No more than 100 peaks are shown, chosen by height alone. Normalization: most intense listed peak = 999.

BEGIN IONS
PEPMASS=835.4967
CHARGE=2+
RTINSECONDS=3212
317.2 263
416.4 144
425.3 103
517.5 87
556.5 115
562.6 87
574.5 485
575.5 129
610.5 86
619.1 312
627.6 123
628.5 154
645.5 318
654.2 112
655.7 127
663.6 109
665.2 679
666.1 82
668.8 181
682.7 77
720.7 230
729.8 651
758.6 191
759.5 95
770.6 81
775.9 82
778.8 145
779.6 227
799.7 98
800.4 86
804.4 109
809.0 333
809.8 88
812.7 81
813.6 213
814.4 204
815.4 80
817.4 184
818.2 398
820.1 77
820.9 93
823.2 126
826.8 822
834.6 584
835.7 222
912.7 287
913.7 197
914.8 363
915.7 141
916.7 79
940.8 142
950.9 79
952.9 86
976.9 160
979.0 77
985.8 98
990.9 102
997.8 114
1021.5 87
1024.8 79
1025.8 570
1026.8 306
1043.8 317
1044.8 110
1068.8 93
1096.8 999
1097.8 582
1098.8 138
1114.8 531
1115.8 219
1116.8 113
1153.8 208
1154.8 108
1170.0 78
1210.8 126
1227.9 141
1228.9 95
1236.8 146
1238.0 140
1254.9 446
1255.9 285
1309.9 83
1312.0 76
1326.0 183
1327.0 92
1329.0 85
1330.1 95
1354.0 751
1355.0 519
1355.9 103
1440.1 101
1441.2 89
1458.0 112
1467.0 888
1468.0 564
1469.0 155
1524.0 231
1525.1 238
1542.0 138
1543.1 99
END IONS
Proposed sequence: LVETLAERIAGTVLGK (secure)
Mods: none
Formula: C74H132N20O23
Calculated mass: 1668.9774 Da
Precursor mass error: +0.9 ppm
Intensity explained: 65%
Cleavages seen: 14 of 15
Protein's organism: Bacillus subtilis
Order not fixed by the main ion series: L1-V2
Fragment assignments: 317.2 y3, 416.4 y4, 425.3 b4-H2O, 517.5 y5, 556.5 b5 or y6-H2O, 574.5 y6, 575.5 y6 iso1, 628.5 y7-NH3, 645.5 y7, 665.2 y13++, 729.8 y14++, 758.6 y8, 759.5 y8 iso1, 826.8 p-H2O++, 912.7 b8, 913.7 b8 iso1, 914.8 y9, 915.7 y9 iso1, 1025.8 b9, 1026.8 b9 iso1, 1043.8 y10, 1044.8 y10 iso1, 1068.8 a10, 1096.8 b10, 1097.8 b10 iso1, 1114.8 y11, 1115.8 y11 iso1, 1153.8 b11, 1154.8 b11 iso1, 1210.8 y12-NH3, 1227.9 y12, 1228.9 y12 iso1, 1236.8 b12-H2O, 1238.0 b12-H2O iso1, 1254.9 b12, 1255.9 b12 iso1, 1312.0 y13-NH3, 1329.0 y13, 1354.0 b13, 1355.0 b13 iso1, 1458.0 y14, 1467.0 b14, 1468.0 b14 iso1, 1524.0 b15, 1525.1 b15 iso1

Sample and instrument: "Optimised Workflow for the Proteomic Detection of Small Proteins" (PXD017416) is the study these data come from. Sample origin: Bacillus subtilis subsp. subtilis str. 168. The sample: strain: 168 trp+; material: cells (intracellular proteins); extract: Lys-C digest; method: LTQ Orbitrap Elite, CID. Fragmentation used: CID. The fragment scans are low resolution (about ±0.5 m/z).